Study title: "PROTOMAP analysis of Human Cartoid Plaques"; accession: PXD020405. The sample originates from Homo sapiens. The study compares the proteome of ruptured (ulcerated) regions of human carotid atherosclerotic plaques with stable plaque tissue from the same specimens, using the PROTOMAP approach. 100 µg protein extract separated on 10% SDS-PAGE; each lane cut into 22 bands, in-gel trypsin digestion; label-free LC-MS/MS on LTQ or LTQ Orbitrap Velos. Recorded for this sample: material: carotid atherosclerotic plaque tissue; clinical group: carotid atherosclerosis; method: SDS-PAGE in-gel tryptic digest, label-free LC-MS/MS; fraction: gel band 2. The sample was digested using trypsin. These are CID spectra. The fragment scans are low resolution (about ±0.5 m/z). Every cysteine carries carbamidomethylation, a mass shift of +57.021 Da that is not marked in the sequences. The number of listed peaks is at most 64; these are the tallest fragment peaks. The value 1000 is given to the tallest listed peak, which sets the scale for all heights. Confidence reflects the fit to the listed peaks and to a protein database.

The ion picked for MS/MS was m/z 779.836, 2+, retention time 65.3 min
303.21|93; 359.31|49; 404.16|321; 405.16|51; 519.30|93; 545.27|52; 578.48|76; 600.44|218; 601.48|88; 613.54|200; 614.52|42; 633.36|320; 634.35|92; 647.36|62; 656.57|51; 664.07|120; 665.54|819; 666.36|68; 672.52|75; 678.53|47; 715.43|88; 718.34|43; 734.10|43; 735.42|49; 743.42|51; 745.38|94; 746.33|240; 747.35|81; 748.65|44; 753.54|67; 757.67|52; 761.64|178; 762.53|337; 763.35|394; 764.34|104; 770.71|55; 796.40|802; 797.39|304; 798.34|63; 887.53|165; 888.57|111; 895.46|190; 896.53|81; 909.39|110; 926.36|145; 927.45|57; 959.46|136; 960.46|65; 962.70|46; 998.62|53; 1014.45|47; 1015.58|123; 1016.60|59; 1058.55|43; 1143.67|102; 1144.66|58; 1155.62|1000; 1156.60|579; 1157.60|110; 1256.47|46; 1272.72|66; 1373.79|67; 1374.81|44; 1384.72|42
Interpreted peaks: nothing assigned
Candidate sequences: not identified